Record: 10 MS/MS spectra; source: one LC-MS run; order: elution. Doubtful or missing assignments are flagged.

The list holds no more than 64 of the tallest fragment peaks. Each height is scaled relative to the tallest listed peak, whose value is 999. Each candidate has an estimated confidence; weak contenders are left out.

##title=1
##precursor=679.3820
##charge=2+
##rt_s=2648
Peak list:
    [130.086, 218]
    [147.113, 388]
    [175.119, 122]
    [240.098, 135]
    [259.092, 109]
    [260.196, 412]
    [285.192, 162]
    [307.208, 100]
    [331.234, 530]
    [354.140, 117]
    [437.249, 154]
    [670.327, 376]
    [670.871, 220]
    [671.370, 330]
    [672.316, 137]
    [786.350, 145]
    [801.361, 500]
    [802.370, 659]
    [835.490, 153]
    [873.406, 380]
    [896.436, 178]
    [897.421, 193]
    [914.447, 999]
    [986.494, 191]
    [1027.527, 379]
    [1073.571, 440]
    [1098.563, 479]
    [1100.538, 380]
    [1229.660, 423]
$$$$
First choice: KK[Formyl]EEEELIALK [good]
Mods: formylation on K2; Elemental formula: C60H104N14O21; Bonds covered: 8 of 10; Measured neutral mass: 1356.749 Da; Residues the ladder does not order: none
Ion assignments:
130.086 y(1)-NH3
147.113 y(1)
259.092 int(EE)
260.196 y(2)
285.192 b(2)
331.234 y(3)
670.871 p-NH3 2+
671.370 p-NH3 2+ isotope
672.316 b(5)
801.361 b(6)
896.436 b(7)-H2O
897.421 b(7)-NH3
914.447 b(7)
1027.527 b(8)
1073.571 y(9)
1098.563 b(9)
1229.660 y(10)

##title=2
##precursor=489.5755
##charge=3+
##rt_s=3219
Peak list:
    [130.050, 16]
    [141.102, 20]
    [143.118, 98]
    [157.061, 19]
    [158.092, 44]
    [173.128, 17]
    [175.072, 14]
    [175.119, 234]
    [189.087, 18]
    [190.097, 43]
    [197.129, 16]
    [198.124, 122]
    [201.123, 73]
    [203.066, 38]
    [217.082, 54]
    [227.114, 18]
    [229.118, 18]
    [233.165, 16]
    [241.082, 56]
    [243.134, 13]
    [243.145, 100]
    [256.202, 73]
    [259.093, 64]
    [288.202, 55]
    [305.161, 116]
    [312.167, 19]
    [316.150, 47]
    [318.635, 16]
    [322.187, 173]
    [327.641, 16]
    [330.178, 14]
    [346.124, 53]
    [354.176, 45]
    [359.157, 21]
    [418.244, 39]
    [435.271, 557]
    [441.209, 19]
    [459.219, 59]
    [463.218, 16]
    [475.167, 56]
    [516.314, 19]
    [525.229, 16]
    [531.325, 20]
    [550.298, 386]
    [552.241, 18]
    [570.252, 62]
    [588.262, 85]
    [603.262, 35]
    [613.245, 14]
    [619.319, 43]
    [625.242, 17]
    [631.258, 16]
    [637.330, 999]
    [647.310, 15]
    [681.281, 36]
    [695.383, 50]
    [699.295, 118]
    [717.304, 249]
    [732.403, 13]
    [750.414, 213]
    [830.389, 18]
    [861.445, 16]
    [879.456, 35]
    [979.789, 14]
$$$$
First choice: [Carbamidomethyl]-GKSEEELSDLFR [fair]
Measured neutral mass: 1465.705 Da
Ion assignments:
158.092 y(1)-NH3
173.128 int(LS-CO)
175.072 int(SD-CO)
175.119 y(1)
189.087 int(SE-CO)
201.123 int(LS)
203.066 int(SD)
217.082 int(SE)
229.118 int(DL)
241.082 int(EE-H2O)
243.134 int(EL)
243.145 b(2)
259.093 int(EE)
305.161 y(2)-NH3
312.167 b(3)-H2O
316.150 int(LSD)
322.187 y(2)
330.178 b(3)
346.124 int(SEE)
359.157 b(6) 2+
418.244 y(3)-NH3
435.271 y(3)
441.209 b(4)-H2O
459.219 b(4)
463.218 int(SDLF)
475.167 int(SEEE)
550.298 y(4)
570.252 b(5)-H2O
588.262 b(5)
619.319 y(5)-H2O
637.330 y(5)
699.295 b(6)-H2O
717.304 b(6)
732.403 y(6)-H2O
750.414 y(6)
830.389 b(7)
861.445 y(7)-H2O
879.456 y(7)

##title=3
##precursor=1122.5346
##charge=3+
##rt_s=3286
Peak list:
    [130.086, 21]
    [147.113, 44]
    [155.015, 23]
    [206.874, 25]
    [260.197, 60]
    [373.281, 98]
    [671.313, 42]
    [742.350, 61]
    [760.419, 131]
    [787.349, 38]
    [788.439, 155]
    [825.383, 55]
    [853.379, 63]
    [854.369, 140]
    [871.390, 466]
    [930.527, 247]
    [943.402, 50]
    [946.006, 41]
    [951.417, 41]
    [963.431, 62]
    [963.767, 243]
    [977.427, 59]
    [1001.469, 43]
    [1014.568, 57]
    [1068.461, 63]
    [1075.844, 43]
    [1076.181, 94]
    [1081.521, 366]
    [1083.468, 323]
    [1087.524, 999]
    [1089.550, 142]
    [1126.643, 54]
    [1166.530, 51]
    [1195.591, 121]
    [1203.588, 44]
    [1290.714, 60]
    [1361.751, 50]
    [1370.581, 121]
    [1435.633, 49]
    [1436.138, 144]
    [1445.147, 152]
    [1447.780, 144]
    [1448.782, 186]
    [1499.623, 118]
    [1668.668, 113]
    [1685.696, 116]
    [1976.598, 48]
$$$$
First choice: QREEQAEPDGTEVADKAAYLQ[Deamidated]C[Carbamidomethyl]LNSADLLK picked at isotope +2 [tentative]; or QREEQAEPDGTEVADKAAYLQC[Carbamidomethyl]LNSADLLK picked at isotope +3 [speculative]
Species: Mus musculus; Measured neutral mass: 3364.582 Da (M+2 peak)
Ion assignments under the best match:
130.086 y(1)-NH3
147.113 y(1)
260.197 y(2)
373.281 y(3)
671.313 b(5)
742.350 b(6)
760.419 y(7)
853.379 b(7)-H2O
854.369 b(7)-NH3
871.390 b(7)
951.417 b(8)-NH3
1083.468 b(9)
1370.581 b(12)

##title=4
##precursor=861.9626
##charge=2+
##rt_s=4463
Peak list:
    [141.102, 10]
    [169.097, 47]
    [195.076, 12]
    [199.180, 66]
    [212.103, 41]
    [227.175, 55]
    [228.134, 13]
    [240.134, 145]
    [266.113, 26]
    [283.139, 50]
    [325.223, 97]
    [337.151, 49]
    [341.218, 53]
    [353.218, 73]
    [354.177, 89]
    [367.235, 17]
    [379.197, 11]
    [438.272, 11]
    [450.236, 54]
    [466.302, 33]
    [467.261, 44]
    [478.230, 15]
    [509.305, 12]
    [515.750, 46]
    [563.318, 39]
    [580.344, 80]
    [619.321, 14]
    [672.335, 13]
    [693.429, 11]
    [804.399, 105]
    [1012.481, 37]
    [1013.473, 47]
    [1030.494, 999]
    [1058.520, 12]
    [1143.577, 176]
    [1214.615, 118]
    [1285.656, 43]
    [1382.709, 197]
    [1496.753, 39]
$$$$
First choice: ILNPAAIPEGQFID[Dehydrated]SR [fair]; or ILNPAAIPEGQFIDS[Dehydrated]R [speculative]
Measured neutral mass: 1721.911 Da
Ion assignments under the best match:
141.102 int(PA-CO)
169.097 int(PA)
199.180 a(2)
212.103 int(NP)
227.175 b(2)
228.134 int(LN)
240.134 int(PAA)
283.139 int(NPA)
341.218 b(3)
353.218 int(PAAI)
354.177 int(NPAA)
438.272 b(4)
509.305 b(5)
515.750 y(9) 2+
563.318 b(6)-NH3
580.344 b(6)
619.321 y(5)
672.335 int(PEGQFI)
693.429 b(7)
804.399 y(7)
1012.481 y(9)-H2O
1013.473 y(9)-NH3
1030.494 y(9)
1143.577 y(10)
1214.615 y(11)
1285.656 y(12)
1382.709 y(13)
1496.753 y(14)

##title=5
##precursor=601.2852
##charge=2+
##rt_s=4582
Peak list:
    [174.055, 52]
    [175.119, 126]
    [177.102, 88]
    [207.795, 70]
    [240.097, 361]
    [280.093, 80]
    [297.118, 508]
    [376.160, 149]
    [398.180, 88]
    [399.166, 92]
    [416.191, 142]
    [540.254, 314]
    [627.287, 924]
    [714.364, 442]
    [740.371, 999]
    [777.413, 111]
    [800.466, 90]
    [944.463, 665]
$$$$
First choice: EQGFLSYW[Oxidation]R [fair]
Measured neutral mass: 1200.556 Da
Ion assignments:
175.119 y(1)
240.097 b(2)-H2O
297.118 b(3)-H2O
540.254 y(3)
627.287 y(4)
740.371 y(5)
944.463 y(7)

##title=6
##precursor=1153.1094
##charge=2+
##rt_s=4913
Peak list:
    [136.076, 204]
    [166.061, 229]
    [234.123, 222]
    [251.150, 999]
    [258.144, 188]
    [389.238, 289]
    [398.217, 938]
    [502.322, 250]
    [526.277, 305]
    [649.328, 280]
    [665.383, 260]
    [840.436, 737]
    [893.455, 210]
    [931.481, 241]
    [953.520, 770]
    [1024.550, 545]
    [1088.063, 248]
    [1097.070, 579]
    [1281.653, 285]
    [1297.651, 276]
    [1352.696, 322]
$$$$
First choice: IHFGATGK[Formyl]LASADIETYLLEK [good]
Mods: formylation on K8; Elemental formula: C105H165N25O33; Bonds covered: 10 of 20; Measured neutral mass: 2304.204 Da; Residues the ladder does not order: I1-H2, G4-A5, T6-K8, S11-D13, I14-T16, L19-K21
Ion assignments:
136.076 imm. Y
251.150 b(2)
258.144 y(2)-H2O
389.238 y(3)
398.217 b(3)
502.322 y(4)
526.277 b(5)
649.328 b(13) 2+
665.383 y(5)
840.436 b(8)
953.520 b(9)
1024.550 b(10)
1281.653 y(11)
1297.651 b(13)
1352.696 y(12)

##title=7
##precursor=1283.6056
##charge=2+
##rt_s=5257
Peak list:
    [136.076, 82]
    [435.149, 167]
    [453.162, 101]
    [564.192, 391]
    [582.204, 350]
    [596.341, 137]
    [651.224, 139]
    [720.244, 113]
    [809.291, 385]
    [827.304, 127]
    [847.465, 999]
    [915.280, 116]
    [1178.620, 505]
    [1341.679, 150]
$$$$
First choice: [Formyl]-SSYSESSAVVAEYPFSPPGPPGTPK [tentative]
Measured neutral mass: 2565.197 Da
Ion assignments:
136.076 imm. Y
435.149 b(4)-H2O
453.162 b(4)
564.192 b(5)-H2O
582.204 b(5)
596.341 y(6)
651.224 b(6)-H2O
809.291 b(8)-H2O
827.304 b(8)
847.465 y(9)
1178.620 y(12)
1341.679 y(13)

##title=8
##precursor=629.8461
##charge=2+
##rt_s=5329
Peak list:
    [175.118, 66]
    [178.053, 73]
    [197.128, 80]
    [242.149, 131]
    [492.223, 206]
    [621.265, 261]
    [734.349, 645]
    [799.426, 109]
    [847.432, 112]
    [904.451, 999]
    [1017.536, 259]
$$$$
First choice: AGLLGLLEE[Carbamidomethyl]MR [tentative]; or AGLLGLLEEM[Carbamidomethyl]R [speculative]
Measured neutral mass: 1257.678 Da
Ion assignments under the best match:
175.118 y(1)
242.149 b(3)
492.223 y(3)
621.265 y(4)
734.349 y(5)
847.432 y(6)
904.451 y(7)
1017.536 y(8)

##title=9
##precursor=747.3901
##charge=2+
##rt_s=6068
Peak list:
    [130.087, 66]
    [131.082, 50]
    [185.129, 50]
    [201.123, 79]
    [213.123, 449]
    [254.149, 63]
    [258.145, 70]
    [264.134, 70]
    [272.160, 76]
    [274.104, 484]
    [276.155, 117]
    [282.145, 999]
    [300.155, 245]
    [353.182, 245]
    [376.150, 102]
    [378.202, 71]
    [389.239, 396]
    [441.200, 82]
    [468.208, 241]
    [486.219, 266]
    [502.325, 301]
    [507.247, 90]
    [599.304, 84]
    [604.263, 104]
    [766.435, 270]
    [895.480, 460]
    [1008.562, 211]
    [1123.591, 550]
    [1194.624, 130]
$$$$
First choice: [Formyl]-LASADIETYLLEK [good]
Mods: formylation on the N-terminus; Elemental formula: C67H108N14O24; Bonds covered: 9 of 12; Measured neutral mass: 1492.766 Da; Residues the ladder does not order: L1-A2, T8-Y9, E12-K13
Ion assignments:
130.087 y(1)-NH3
185.129 a(2)
213.123 b(2)
258.145 y(2)-H2O
272.160 a(3)
274.104 int(SAD)
276.155 y(2)
282.145 b(3)-H2O
300.155 b(3)
353.182 b(4)-H2O
378.202 int(TYL)
389.239 y(3)
468.208 b(5)-H2O
486.219 b(5)
502.325 y(4)
507.247 int(IETY)
599.304 b(6)
766.435 y(6)
895.480 y(7)
1008.562 y(8)
1123.591 y(9)
1194.624 y(10)

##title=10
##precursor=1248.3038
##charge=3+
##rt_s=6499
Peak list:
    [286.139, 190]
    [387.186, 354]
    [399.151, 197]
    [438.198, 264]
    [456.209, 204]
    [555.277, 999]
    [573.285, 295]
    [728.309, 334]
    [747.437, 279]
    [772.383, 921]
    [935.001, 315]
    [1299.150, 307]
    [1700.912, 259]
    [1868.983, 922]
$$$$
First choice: [Formyl]-GSITSVQAIYVPADDLTDPAPATTFAHLDATTVLSR [tentative]
Measured neutral mass: 3741.890 Da
Ion assignments:
286.139 b(3)
387.186 b(4)
399.151 int(PADD)
456.209 b(5)-H2O
555.277 b(6)-H2O
573.285 b(6)
747.437 y(7)
772.383 b(8)
935.001 y(18) 2+
1700.912 y(16)
1868.983 y(18)

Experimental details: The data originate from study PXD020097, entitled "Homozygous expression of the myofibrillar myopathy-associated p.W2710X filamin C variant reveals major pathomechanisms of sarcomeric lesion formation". Sample organism: Mus musculus. Sample conditions: material: soleus muscle fiber sarcoplasm, laser-microdissected; extract: tryptic digest. Digested with trypsin. The data come from Q Exactive.